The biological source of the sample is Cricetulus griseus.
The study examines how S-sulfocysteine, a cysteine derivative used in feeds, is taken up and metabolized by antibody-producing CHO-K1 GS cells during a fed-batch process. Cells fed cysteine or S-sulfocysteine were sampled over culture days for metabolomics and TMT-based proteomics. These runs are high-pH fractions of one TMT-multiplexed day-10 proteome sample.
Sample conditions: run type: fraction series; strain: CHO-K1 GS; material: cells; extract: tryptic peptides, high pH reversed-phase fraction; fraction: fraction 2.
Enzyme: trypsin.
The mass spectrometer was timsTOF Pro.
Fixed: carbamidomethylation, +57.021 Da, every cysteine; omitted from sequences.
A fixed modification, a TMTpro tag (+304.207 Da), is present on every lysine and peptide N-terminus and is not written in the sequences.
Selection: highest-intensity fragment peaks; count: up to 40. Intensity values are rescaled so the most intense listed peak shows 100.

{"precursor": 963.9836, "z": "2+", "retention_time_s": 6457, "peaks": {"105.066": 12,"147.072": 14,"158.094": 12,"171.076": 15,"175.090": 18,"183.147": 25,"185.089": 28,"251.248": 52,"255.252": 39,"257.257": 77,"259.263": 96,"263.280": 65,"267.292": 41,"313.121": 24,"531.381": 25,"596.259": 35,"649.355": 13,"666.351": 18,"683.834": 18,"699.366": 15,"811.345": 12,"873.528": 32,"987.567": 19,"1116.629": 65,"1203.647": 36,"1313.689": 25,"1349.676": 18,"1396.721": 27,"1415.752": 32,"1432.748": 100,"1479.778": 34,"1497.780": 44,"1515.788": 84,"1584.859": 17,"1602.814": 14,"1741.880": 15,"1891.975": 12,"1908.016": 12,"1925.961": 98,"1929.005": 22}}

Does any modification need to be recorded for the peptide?
No reportable modification.

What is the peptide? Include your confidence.
IINLDNESQTTSSSN (prob. 99%)

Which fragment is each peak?
mz,ion
531.381,b2
596.259,y6
811.345,y8
873.528,b5
987.567,b6
1116.629,b7
1203.647,b8
1313.689,b9-H2O
1415.752,b10-NH3
1432.748,b10
1515.788,b11-H2O
1602.814,b12-H2O

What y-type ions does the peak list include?
y6 and y8.

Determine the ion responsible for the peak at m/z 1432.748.
That's b10 at m/z 1432.748, in other words the first 10 residues (IINLDNESQT), charge 1+.

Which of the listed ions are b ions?
b2, b5, b6, b7, b8 and b10.

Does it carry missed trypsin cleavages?
Missed cleavages: none.